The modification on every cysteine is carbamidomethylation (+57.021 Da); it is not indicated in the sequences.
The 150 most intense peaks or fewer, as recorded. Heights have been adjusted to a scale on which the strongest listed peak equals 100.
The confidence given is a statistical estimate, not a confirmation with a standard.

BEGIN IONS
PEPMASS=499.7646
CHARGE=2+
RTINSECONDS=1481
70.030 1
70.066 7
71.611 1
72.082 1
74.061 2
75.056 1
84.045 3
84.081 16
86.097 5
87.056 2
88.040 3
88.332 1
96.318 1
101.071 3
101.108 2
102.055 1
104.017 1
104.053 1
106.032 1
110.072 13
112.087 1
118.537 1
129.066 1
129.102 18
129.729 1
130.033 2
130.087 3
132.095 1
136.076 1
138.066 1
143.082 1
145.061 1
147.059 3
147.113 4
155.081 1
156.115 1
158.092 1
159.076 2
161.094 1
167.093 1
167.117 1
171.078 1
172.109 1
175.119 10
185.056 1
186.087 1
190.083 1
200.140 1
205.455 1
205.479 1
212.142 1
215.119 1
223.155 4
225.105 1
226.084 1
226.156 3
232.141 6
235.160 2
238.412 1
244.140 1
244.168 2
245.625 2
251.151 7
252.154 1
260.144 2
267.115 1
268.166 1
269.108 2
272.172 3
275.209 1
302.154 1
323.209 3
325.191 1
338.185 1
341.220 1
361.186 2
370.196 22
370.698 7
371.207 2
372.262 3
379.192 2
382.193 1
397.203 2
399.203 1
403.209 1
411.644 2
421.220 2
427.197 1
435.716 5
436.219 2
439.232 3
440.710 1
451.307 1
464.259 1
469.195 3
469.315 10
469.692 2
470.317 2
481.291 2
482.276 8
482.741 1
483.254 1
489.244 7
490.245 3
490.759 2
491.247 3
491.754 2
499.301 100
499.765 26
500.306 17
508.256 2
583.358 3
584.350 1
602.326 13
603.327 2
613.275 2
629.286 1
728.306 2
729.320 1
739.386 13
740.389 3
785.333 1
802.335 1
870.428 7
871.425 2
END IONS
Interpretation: KMHLQEGR, 0.99
Theoretical neutral mass: 997.5127 Da
Precursor mass error: +1.9 ppm
Share of listed intensity explained: 40%
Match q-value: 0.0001
Protein match: Formin-binding protein 1-like (FNBP1L, Q5T0N5)
Organism: Homo sapiens
Residues whose order the peaks leave open: none
Fragment ions:
  499.765 precursor^2+
  370.196 y6^2+
  84.081 immonium K-17
  602.326 y5
  739.386 y6
  110.072 immonium H
  175.119 y1
  370.698 y6^2+ isotope
  489.244 y4
  870.428 y7
  232.141 y2
  86.097 immonium L/I
  435.716 y7^2+
  740.389 y6 isotope
  84.045 immonium E-18
  101.071 immonium Q
  491.247 precursor-17^2+
  490.245 y4 isotope
  397.203 b3
  871.425 y7 isotope
  603.327 y5 isotope
  491.754 precursor-17^2+ isotope
  490.759 precursor-18^2+
  508.256 internal HLQE
  260.144 b2
  101.108 a1
  436.219 y7^2+ isotope
  361.186 y3
  379.192 b3-18
  102.055 immonium E
  382.193 internal MHL
  112.087 immonium R-17
  158.092 y1-17
  104.053 immonium M

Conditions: The biological source of the sample is Homo sapiens. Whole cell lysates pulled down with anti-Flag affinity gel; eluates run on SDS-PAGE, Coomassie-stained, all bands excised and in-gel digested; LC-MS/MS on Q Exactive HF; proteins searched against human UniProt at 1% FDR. Sample details: material: cells; extract: anti-Flag immunoprecipitation. Proteolysis was carried out with trypsin. Fragmentation by HCD; spectra measured on Q Exactive HF.